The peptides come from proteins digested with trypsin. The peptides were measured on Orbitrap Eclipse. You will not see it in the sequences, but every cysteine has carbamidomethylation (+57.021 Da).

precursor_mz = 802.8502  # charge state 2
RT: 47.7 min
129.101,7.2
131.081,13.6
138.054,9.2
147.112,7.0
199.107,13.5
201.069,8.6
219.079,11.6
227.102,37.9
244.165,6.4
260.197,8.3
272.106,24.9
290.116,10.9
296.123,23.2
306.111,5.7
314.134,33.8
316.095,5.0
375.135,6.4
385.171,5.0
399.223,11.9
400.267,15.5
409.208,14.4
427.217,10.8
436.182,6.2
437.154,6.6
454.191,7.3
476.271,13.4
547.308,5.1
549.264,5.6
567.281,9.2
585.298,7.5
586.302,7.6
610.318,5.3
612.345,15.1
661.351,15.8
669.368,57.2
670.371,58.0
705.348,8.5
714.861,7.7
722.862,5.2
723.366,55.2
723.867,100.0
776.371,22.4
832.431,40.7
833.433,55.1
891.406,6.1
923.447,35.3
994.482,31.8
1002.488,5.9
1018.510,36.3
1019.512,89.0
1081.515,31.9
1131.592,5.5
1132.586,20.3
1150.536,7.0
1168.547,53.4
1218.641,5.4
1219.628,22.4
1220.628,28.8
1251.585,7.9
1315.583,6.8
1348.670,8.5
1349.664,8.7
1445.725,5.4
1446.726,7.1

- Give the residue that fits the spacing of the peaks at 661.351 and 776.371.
  Observed difference: 115.020. Matching residue: aspartate (D). Residue mass: 115.027.

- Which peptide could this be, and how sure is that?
  #1 MSAM[Oxidation]SSAFDNASELK, very strong, 99%

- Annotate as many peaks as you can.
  {"y11": 1168.547, "y8": 923.447, "y10": 1081.515, "y9": 994.482, "b3-H2O": 272.106, "y7": 776.371, "y6": 661.351, "y4": 476.271, "b2": 219.079, "b3": 290.116, "b2-H2O": 201.069, "y2": 260.197, "y12-CH4SO": 1251.585, "y1-H2O": 129.101, "y1": 147.112, "y11-H2O": 1150.536, "y12": 1315.583, "b4": 437.154, "internal SAM[Oxidation]": 306.111, "y5": 547.308}
Apparently also in the isolation window: SAPESIWYGPDRPK, 2+, precursor 801.90. Ions: y2 244.165, b4 385.171, y3 400.267, y5 612.345, y6 669.368, y7 832.431, y8 1018.510, y9 1131.592